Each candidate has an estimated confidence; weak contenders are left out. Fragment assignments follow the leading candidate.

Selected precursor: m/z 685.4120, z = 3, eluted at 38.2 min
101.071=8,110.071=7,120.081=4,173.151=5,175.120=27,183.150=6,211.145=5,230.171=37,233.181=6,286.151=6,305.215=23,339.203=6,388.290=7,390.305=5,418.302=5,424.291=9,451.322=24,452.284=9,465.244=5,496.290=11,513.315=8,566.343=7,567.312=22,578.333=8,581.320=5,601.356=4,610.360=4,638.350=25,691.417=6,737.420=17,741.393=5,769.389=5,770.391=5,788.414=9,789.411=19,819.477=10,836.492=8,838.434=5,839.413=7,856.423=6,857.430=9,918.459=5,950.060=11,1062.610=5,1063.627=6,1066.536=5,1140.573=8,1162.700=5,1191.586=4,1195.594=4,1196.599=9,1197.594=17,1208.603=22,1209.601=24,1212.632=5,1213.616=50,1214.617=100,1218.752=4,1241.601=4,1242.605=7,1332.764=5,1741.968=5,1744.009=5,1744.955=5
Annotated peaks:
b3+: 638.350
y1+: 451.322
cleaved tag: 305.215
b2+: 567.312
b4+: 737.420
b1+: 452.284
a1+: 424.291
b5+: 836.492
y2+: 566.343
a3+: 610.360
y5+: 1218.752
y5-NH3++: 601.356
imm. F: 120.081
Putative peptide: [+304.2071]-FDAVVGYK[+304.2071]DK[+304.2071]
Certainty: 0.99
Mods: a TMTpro tag on the N-terminus, a TMTpro tag on K8 and a TMTpro tag on K10 | Error: +5.5 ppm | From protein: Estradiol 17-beta-dehydrogenase 11 (Hsd17b11, Q9EQ06) | Protein's organism: Mus musculus | Residues whose order the peaks leave open: G6-K8
Further peaks fit a co-eluting peptide: [+304.2071]-FEGMSPLQR, 2+, precursor 684.87. Ions: y1+ 175.120, y4+ 513.315, b4+ 769.389, y7+ 788.414, b5+ 856.423

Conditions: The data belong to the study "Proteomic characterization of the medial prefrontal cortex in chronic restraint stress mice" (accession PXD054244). Species of origin: Mus musculus. The sample: material: medial prefrontal cortex. The protease used was trypsin. For these measurements the instrument was Orbitrap Fusion Lumos.